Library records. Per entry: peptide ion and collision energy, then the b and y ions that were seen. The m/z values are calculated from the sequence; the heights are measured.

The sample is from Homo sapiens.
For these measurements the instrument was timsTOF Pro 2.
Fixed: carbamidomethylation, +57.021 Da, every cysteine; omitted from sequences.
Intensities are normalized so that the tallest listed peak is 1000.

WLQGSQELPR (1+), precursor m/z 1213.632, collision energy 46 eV
572.283=1000 b5
786.410=800 y7
914.469=800 y8
485.251=747 b4
829.384=600 b7
1027.553=560 y9
942.468=173 b8
700.341=120 b6

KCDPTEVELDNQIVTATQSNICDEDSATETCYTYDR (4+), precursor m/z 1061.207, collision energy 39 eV
830.371=1000 b7
602.260=740 b5
771.859=708 b13(2+)
554.257=685 y4
877.351=646 y6
863.331=614 y14(2+)
978.399=590 y7
1107.441=583 y8
957.959=520 b17(2+)
1021.989=520 b18(2+)
1208.489=520 y9
717.320=512 y5
821.393=504 b14(2+)
1725.654=504 y14
1250.497=488 y21(2+)
741.296=472 y12(2+)
907.435=472 b16(2+)
715.317=465 b12(2+)
731.303=457 b6
594.266=433 b10(2+)
1072.498=433 b9
1065.505=386 b19(2+)
1100.426=362 y18(2+)
1366.558=362 y11
943.346=346 y15(2+)
959.414=299 b8
871.917=291 b15(2+)
501.213=283 b4
1187.525=283 b10
1279.526=228 y10
554.224=189 y8(2+)
1122.526=110 b20(2+)
651.288=79 b11(2+)

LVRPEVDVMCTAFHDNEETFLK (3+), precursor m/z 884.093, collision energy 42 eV
809.452=1000 b7
828.405=435 b14(2+)
908.520=431 b8
1007.461=304 b17(2+)
921.413=285 y15(2+)
1039.560=273 b9
885.919=269 b15(2+)
942.940=253 b16(2+)
806.359=245 y13(2+)
595.356=225 b5
880.441=221 y7
694.425=206 b6
995.468=202 y8
1279.595=202 y10
1655.803=194 b14
1371.676=162 b12
1092.982=154 y18(2+)
1132.527=154 y9
1199.591=103 b10
686.342=87 b12(2+)
1518.744=87 b13
1071.983=40 b18(2+)

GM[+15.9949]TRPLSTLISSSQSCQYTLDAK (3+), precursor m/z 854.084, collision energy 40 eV
1085.493=1000 y9
759.382=841 b7
860.429=829 b8
1178.594=683 y21(2+)
794.370=659 y14(2+)
1300.584=646 y11
1173.630=634 b11
998.461=549 y8
1086.598=439 b10
672.350=415 b6
1474.648=402 y13
838.430=317 y7
1213.552=256 y10
973.514=134 b9

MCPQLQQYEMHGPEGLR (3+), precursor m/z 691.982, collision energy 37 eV
891.933=1000 y15(2+)
765.400=940 y7
779.378=911 y13(2+)
896.441=866 y8
971.949=612 y16(2+)
1446.596=597 b11
630.274=552 b5
722.836=448 y12(2+)
843.407=343 y14(2+)
1316.605=299 y11
1025.483=134 y9

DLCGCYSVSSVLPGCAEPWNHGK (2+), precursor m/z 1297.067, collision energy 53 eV
938.448=1000 y8
1155.500=732 y10
341.193=662 y3
455.236=527 y4
867.411=504 y7
641.315=488 y5
1129.429=472 b10
856.296=457 b7
769.264=433 b6
1098.479=378 y9
1252.553=346 y11
738.368=331 y6
1042.397=205 b9
1341.581=197 b12
955.365=189 b8
1365.637=87 y12

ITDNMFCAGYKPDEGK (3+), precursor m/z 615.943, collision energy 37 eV
816.345=1000 y14(2+)
893.436=844 y8
673.352=778 y6
1124.504=478 y10
836.415=233 y7
964.473=133 y9

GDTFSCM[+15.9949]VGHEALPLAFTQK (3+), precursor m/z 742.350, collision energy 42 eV
594.325=1000 y5
859.424=920 y15(2+)
914.338=864 b8
976.474=841 y17(2+)
421.172=795 b4
804.461=716 y7
376.219=705 y3
902.940=659 y16(2+)
1026.998=580 y18(2+)
779.408=443 y14(2+)
656.356=261 y12(2+)
917.545=205 y8
988.583=102 y9

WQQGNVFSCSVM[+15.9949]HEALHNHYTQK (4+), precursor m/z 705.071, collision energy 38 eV
762.854=1000 y12(2+)
947.437=1000 b8
889.375=785 b15(2+)
855.904=729 y14(2+)
935.920=720 y15(2+)
676.341=598 y5
790.384=448 y6
979.436=411 y16(2+)
927.443=243 y7
464.225=103 y7(2+)

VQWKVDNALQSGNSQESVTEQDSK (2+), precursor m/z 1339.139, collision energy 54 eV
893.421=1000 y8
756.404=742 b6
870.447=674 b7
806.389=562 y7
1054.568=494 b9
1022.464=449 y9

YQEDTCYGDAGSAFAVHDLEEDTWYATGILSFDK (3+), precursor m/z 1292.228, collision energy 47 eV
880.477=1000 y8
421.172=875 b3
609.324=854 y5
936.878=844 b17(2+)
1050.934=812 b19(2+)
409.208=760 y3
779.430=760 y7
823.391=729 y14(2+)
1114.578=646 y10
951.515=510 y9
1070.497=500 y18(2+)
1372.148=469 y25(2+)
1458.172=448 y27(2+)
496.240=406 y4
1300.657=396 y11
1017.362=385 b8
1887.901=344 y16
1260.447=333 b11
797.277=312 b6
722.408=271 y6
960.340=125 b7

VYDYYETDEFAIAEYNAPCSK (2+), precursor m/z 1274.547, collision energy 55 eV
491.228=1000 y4
839.372=659 y7
1039.451=604 y9
968.414=494 y8
1178.452=363 b9
1872.785=99 b15